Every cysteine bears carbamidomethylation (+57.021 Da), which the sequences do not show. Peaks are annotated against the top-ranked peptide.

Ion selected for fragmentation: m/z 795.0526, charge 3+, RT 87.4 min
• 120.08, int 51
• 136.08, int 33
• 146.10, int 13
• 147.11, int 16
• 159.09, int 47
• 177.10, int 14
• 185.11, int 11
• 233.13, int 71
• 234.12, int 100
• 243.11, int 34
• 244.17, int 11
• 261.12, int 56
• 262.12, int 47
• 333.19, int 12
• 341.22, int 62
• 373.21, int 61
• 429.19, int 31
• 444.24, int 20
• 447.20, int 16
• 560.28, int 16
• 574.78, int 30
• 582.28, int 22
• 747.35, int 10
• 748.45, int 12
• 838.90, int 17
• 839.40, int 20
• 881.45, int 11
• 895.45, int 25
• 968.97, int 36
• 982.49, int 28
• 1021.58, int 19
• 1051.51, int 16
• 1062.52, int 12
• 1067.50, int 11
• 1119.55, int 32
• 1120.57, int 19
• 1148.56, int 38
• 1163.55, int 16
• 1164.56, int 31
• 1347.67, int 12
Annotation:
  120.08 immonium F
  146.10 a(1)
  147.11 y(1)
  159.09 immonium W
  233.13 a(2)
  243.11 b(2)-H2O
  261.12 b(2)
  373.21 y(3)
  429.19 b(3)-H2O
  444.24 y(4)
  447.20 b(3)
  560.28 y(10) 2+
  838.90 y(15) 2+
  839.40 y(15) 2+ isotope
  881.45 y(8)
  895.45 y(16) 2+
  968.97 y(17) 2+
  982.49 y(9)
  1119.55 y(10)
  1347.67 y(12)
Putative peptide: (+26.02)-FSWFIDDVEVHTAQTHAPEK
Match probability: 0.80

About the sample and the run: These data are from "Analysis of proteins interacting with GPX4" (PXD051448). Sample source (organism): Homo sapiens. Sample details: strain: A375; material: cell lysate; genotype: overexpression of Flag-GPX4; extract: anti-Flag immunoprecipitation. Proteolytic enzyme: trypsin. Mass spectrometer: LTQ Orbitrap. Fragmentation method: HCD.